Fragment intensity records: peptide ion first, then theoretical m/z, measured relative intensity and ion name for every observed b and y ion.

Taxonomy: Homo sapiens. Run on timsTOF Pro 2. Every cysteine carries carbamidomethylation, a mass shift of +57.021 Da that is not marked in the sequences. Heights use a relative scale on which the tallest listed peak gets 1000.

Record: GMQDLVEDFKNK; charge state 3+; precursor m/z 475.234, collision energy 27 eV
780.389 = 1000 y6
536.319 = 775 y4
268.663 = 715 y4++
432.155 = 490 b4
545.239 = 475 b5
618.317 = 465 y10++
389.251 = 420 y3
261.156 = 385 y2
1107.568 = 380 y9
992.541 = 370 y8
879.457 = 325 y7
554.288 = 300 y9++
440.232 = 255 y7++
390.698 = 175 y6++
651.346 = 55 y5

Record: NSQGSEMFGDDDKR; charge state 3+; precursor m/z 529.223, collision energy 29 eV
852.385 = 1000 y7
353.162 = 545 y6++
705.316 = 455 y6
492.216 = 352 y8++
628.764 = 344 y11++
418.241 = 325 y3
692.794 = 288 y12++
426.696 = 233 y7++
303.214 = 214 y2
533.268 = 209 y4
600.253 = 190 y10++
983.425 = 188 y8
603.237 = 159 b6
736.310 = 151 y13++
648.295 = 140 y5
734.277 = 140 b7
1112.468 = 95 y9
1256.521 = 85 y11

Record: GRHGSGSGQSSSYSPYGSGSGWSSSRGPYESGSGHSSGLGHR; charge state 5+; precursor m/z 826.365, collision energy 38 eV
456.208 = 1000 b10++
942.399 = 952 b20++
798.345 = 944 b16++
1123.010 = 904 y22++
569.771 = 896 y12++
668.287 = 840 b14++
826.856 = 832 b17++
412.692 = 728 b9++
1195.037 = 656 y24++
713.369 = 576 y7
716.814 = 576 b15++
543.240 = 544 b12++
911.408 = 536 b10
715.824 = 520 y14++
824.376 = 512 b9
408.210 = 488 b4
624.771 = 456 b13++
639.296 = 432 b7
1166.526 = 424 y23++
1051.503 = 408 y11
998.440 = 384 b11
626.337 = 360 y6
1348.595 = 352 y27++
1001.460 = 336 y20++
696.317 = 296 b8
1335.567 = 288 b14
764.350 = 248 y15++
850.428 = 184 y8
914.428 = 176 y18++
1085.472 = 160 b12

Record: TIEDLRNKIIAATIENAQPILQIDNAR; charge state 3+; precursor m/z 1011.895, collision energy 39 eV
898.499 = 1000 b16++
776.956 = 890 b14++
669.891 = 835 b12++
584.328 = 747 y10++
588.310 = 747 y5
716.369 = 659 y6
841.478 = 648 b15++
1167.648 = 648 y10
475.226 = 626 y4
598.854 = 626 b10++
572.293 = 615 b5
1039.589 = 615 y9
998.047 = 593 b18++
934.018 = 505 b17++
1083.616 = 275 b9
829.453 = 242 y7
360.199 = 110 y3
1430.282 = 110 b26++

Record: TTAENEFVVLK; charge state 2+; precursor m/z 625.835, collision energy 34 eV
1048.567 = 1000 y9
458.334 = 888 y4
260.197 = 729 y2
359.265 = 607 y3
793.336 = 589 b7
605.402 = 505 y5
848.488 = 467 y7
1149.615 = 421 y10
977.530 = 383 y8
734.445 = 365 y6
892.405 = 234 b8
517.225 = 215 b5

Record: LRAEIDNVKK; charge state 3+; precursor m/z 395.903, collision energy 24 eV
603.346 = 1000 y5
698.383 = 959 b6
470.272 = 925 b4
374.276 = 658 y3
488.319 = 534 y4
270.192 = 486 b2
583.356 = 479 b5
341.230 = 445 b3
812.426 = 404 b7
275.208 = 390 y2
845.473 = 390 y7
716.430 = 315 y6
911.495 = 308 b8

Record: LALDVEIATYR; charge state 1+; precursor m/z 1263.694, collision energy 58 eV
623.351 = 1000 y5
754.435 = 988 b7
413.239 = 938 b4
926.519 = 753 b9
641.350 = 729 b6
825.472 = 679 b8
966.489 = 506 y8
851.462 = 370 y7

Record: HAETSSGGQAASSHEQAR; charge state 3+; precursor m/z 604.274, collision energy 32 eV
686.814 = 1000 y14++
463.702 = 914 b10++
526.226 = 851 b5
885.417 = 803 y8
443.212 = 732 y8++
364.154 = 701 b8++
801.859 = 677 y16++
478.731 = 646 y9++
613.258 = 638 b6
599.782 = 606 y12++
670.279 = 599 b7
727.301 = 590 b8
499.220 = 583 b11++
542.736 = 583 b12++
814.380 = 567 y7
640.316 = 551 y5
439.194 = 520 b4
956.454 = 504 y9
338.146 = 472 b3
727.348 = 465 y6
503.257 = 457 y4
1285.588 = 441 y13
837.377 = 425 y17++
737.337 = 402 y15++
428.183 = 378 b9++
542.760 = 378 y10++
855.359 = 339 b9
926.396 = 276 b10
997.433 = 94 b11
1198.556 = 79 y12

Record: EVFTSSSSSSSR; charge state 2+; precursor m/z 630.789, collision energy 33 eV
784.343 = 1000 y8
885.391 = 951 y9
697.311 = 389 y7
610.279 = 344 y6
1032.459 = 338 y10
523.247 = 249 y5
349.183 = 142 y3
477.234 = 142 b4
564.266 = 131 b5
376.187 = 124 b3
229.118 = 111 b2
436.215 = 94 y4
1131.528 = 88 y11
651.298 = 71 b6
999.427 = 16 b10